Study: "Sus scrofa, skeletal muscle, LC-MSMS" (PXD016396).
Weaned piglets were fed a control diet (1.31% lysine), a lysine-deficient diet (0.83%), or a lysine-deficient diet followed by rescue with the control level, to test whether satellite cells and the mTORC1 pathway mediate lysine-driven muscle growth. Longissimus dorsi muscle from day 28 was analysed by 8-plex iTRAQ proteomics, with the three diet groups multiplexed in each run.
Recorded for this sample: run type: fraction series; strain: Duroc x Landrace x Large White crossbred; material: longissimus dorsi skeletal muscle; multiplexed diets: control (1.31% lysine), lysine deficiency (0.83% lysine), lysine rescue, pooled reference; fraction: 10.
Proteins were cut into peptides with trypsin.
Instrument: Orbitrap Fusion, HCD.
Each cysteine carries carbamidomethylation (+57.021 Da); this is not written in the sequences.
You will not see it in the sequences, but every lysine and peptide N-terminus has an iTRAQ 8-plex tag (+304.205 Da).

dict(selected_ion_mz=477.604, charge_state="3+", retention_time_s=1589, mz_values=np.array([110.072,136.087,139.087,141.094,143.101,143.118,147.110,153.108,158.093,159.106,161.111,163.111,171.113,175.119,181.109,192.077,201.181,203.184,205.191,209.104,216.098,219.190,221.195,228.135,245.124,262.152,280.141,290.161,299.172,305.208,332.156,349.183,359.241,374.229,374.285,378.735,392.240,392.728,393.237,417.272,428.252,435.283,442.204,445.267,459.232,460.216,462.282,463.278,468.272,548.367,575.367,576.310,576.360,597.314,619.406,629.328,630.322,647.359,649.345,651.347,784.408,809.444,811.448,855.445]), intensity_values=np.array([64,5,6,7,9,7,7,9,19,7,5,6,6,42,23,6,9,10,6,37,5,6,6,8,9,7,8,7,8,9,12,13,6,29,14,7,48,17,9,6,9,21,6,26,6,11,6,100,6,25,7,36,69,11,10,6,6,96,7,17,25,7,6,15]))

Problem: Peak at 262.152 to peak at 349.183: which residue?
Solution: The gap comes to 87.031. The residue that fits is serine (S), residue mass 87.032.

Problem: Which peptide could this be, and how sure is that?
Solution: SALAHAVQSSR (99%)

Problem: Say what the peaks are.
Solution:
m/z 175.119: y(1)
m/z 262.152: y(2)
m/z 349.183: y(3)
m/z 576.310: y(5)
m/z 647.359: y(6)
m/z 784.408: y(7)
m/z 855.445: y(8)
m/z 392.240: b(1)
m/z 463.278: b(2)
m/z 576.360: b(3)
m/z 392.728: b(5)++
m/z 428.252: b(6)++
m/z 158.093: y(1)-NH3
m/z 245.124: y(2)-NH3
m/z 332.156: y(3)-NH3
m/z 459.232: y(4)-H2O
m/z 460.216: y(4)-NH3
m/z 280.141: y(5)-NH3++
m/z 629.328: y(6)-H2O
m/z 630.322: y(6)-NH3
m/z 445.267: b(2)-H2O
m/z 435.283: a(2)
m/z 548.367: a(3)
m/z 143.118: int AV-CO
m/z 171.113: int AV
m/z 181.109: int AH-CO
m/z 209.104: int AH
m/z 216.098: int QS
m/z 228.135: int VQ
m/z 299.172: int AVQ
m/z 110.072: immonium H

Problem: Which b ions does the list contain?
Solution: b1, b2, b3, b5 and b6.

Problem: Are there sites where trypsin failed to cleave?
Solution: None were missed.

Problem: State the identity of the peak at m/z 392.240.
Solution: The identity of the m/z 392.240 peak is b(1): the first residue (S), charge 1+.